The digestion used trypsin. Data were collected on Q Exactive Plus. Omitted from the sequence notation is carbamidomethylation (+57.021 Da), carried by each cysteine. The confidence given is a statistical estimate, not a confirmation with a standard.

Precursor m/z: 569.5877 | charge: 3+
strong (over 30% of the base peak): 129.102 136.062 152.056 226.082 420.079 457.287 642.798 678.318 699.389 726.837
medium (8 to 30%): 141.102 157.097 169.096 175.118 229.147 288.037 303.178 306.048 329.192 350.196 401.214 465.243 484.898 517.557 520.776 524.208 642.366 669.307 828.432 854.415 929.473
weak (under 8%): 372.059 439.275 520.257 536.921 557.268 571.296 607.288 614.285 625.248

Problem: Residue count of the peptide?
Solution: The peptide has 17 residues.

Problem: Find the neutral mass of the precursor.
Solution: 1705.741 Da = 3 × (m/z − 1.00728).

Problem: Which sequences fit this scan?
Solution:
* GVPAGNS[+79.9663]DTEGGQPGRK (0.98)

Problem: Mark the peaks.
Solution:
457.287: y4
229.147: y4²⁺
642.366: y6
699.389: y7
350.196: y7²⁺
828.432: y8
929.473: y9
465.243: y9²⁺
517.557: y15³⁺
157.097: b2
439.275: y4-H2O
557.268: y11-H3PO4²⁺
614.285: y12-H3PO4²⁺
642.798: y13-H3PO4²⁺
678.318: y14-H3PO4²⁺
726.837: y15-H3PO4²⁺
129.102: a2
141.102: int(PA-CO)
169.096: int(PA)